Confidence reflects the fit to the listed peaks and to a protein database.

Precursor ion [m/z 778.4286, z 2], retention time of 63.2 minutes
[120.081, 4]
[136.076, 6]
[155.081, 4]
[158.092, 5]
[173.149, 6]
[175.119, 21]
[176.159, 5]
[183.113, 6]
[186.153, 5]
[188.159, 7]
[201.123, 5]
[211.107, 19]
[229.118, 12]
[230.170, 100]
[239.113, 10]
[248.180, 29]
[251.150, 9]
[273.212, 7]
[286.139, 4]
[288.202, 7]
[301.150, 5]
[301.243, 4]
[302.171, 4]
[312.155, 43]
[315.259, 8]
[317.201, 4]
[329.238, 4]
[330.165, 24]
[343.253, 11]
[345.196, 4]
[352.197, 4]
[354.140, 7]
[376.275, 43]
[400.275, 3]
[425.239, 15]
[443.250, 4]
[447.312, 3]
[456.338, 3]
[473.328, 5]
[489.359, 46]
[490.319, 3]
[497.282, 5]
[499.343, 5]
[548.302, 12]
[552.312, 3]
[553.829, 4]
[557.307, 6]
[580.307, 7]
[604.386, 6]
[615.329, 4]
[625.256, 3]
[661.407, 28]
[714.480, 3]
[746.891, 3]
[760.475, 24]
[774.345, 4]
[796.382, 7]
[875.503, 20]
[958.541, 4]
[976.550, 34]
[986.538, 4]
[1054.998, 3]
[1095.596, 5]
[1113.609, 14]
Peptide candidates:
* (ac)-SVTLHTDVGDLK(tmt) 0.99
Modifications: acetylation on the N-terminus and a TMT 6/10/11-plex tag on K12; Intensity explained: 71%; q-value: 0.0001; Stretches of unproven order: S1-V2
Assigned peaks: y(1) at 376.275 | y(2) at 489.359 | y(3) at 604.386 | y(4) at 661.407 | y(5) at 760.475 | y(6) at 875.503 | y(7) at 976.550 | y(8) at 1113.609 | y(8)++ at 557.307 | b(2) at 229.118 | b(3) at 330.165 | b(4) at 443.250 | b(5) at 580.307 | b(7) at 796.382 | y(7)-H2O at 958.541 | y(8)-H2O at 1095.596 | y(8)-H2O++ at 548.302 | b(2)-H2O at 211.107 | b(3)-H2O at 312.155 | b(4)-H2O at 425.239 | a(2) at 201.123 | a(3) at 302.171 | a(5) at 552.312 | HT internal at 239.113 | LH internal at 251.150 | GDL internal at 286.139 | TLH internal at 352.197 | HTD internal at 354.140 | intact tag at 230.170

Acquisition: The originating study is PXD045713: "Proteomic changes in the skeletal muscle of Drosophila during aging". Species of origin: Drosophila melanogaster. The sample: run type: fraction series; strain: w1118; material: thorax (skeletal muscle), male; mixed conditions: age 1 week and 8 weeks; fraction: 6. The protease used was trypsin. For these measurements the instrument was Orbitrap Fusion and fragmentation was done by HCD.